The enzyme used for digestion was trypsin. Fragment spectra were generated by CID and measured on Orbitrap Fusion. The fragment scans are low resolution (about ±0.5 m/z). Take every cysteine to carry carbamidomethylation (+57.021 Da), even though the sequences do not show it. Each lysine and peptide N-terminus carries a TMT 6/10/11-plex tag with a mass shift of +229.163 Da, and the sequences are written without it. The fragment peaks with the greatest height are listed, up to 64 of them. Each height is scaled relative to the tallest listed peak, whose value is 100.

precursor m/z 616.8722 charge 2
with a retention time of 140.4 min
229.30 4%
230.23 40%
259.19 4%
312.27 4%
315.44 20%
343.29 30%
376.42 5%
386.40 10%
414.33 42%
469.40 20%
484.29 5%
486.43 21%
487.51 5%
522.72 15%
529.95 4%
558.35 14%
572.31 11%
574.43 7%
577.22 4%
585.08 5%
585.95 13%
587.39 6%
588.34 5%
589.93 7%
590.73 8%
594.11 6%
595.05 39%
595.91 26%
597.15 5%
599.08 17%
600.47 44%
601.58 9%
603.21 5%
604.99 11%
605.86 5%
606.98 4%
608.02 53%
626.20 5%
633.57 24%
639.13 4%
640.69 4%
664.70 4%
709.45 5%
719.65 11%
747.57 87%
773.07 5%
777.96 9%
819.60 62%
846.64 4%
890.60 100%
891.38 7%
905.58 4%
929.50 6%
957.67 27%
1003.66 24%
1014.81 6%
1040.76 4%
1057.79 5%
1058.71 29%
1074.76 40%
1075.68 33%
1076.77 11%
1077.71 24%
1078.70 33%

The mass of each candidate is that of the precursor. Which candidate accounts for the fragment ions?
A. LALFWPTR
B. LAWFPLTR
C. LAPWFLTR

B fits best. Compare the matched b and y ions: 6 for A, 10 for B and 6 for C.

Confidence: 99%
Explained peaks: 486.43 is y4, 633.57 is y5, 819.60 is y6, 890.60 is y7, 343.29 is b1, 414.33 is b2, 600.47 is b3, 747.57 is b4, 957.67 is b6, 1058.71 is b7, 259.19 is y2-NH3, 469.40 is y4-NH3, 1040.76 is b7-H2O, 315.44 is a1, 386.40 is a2, 608.02 is precursor-H2O^2, 487.51 is y4 iso1, 601.58 is b3 iso1